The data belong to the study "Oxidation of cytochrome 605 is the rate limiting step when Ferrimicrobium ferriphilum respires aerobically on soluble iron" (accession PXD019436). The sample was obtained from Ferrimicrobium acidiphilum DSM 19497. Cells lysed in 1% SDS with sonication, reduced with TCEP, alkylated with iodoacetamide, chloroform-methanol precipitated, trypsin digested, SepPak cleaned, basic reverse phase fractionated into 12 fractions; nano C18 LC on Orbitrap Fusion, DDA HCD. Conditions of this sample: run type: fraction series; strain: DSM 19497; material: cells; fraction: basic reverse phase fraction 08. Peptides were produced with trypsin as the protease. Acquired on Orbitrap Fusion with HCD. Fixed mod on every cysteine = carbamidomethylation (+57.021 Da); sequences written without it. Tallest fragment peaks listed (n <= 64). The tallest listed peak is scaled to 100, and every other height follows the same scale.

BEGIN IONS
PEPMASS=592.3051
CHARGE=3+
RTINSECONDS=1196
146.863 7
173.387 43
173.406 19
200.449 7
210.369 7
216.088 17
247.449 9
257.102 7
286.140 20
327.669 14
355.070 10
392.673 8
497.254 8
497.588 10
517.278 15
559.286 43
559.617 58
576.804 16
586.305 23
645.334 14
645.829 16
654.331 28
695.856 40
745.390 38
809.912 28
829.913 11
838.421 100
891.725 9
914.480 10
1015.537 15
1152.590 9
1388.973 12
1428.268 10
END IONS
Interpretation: VGEVTHHTFIHENVR (confident)
Calculated mass: 1773.8911 Da; Precursor error: +1.4 ppm; Cleavages seen: 10 of 14; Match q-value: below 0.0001; Protein's organism: Ferrimicrobium acidiphilum; Precursor neutral mass: 1773.893 Da
Explained peaks:
y4	517.28
y5	654.33
y5++	327.67
y7	914.48
y8	1015.54
y9	1152.59
y9++	576.80
y10++	645.33
y11++	695.86
y12++	745.39
y13++	809.91
y14++	838.42
y14+++	559.29
b3	286.14
y14-NH3++	829.91
prec-H2O+++	586.31
y14+++ 13C	559.62